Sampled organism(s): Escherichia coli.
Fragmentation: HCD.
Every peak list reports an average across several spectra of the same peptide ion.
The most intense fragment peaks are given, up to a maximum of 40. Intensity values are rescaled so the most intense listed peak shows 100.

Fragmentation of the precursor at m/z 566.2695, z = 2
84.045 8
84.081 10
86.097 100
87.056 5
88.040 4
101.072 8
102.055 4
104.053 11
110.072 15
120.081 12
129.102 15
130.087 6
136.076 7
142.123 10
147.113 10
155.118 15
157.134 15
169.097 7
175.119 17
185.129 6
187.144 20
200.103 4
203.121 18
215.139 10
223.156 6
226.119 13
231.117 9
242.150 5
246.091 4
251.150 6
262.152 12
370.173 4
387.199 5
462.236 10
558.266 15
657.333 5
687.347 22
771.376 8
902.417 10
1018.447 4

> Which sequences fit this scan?
1. ITDDPQWEK (confidence 0.99)

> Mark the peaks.
147.113 → y1
462.236 → y3
687.347 → y5
1018.447 → y8
215.139 → b2
129.102 → y1-H2O
130.087 → y1-NH3
187.144 → a2
84.045 → E-H2O immonium
84.081 → K-NH3 immonium
86.097 → L/I immonium
88.040 → D immonium
101.072 → Q immonium
102.055 → E immonium

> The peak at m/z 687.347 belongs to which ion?
The ion y5 accounts for m/z 687.347: the last 5 residues (PQWEK), charge 1+.

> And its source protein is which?
Evolved beta-galactosidase subunit alpha (ebgA, P06864), residues 414 to 422.

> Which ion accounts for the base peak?
Peak m/z 86.097 -> L/I immonium: the immonium ion of leucine or isoleucine.